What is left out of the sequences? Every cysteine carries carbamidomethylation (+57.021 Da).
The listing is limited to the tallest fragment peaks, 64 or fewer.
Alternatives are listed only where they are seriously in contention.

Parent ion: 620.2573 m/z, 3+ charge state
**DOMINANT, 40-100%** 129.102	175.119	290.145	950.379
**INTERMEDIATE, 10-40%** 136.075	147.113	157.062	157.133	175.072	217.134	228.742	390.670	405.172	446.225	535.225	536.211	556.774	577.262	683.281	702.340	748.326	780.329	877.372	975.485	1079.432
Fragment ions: 136.075 -> Imm-Y | 175.072 -> a(2) | 175.119 -> y(1) | 290.145 -> y(2) | 390.670 -> y(6)++ | 405.172 -> y(3) | 536.211 -> y(4) | 683.281 -> y(5) | 780.329 -> y(6) | 950.379 -> b(8) | 1079.432 -> b(9)
Suggested sequence: SDYRPSEDEPFMN[Deamidated]DR (confident, 98%)
Modified residues: deamidation on N13
Neutral mass: 1857.750 Da

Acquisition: Species sampled: Caulobacter vibrioides. The peptides result from digestion with trypsin. Note that the data were acquired on Q Exactive Plus with HCD fragmentation.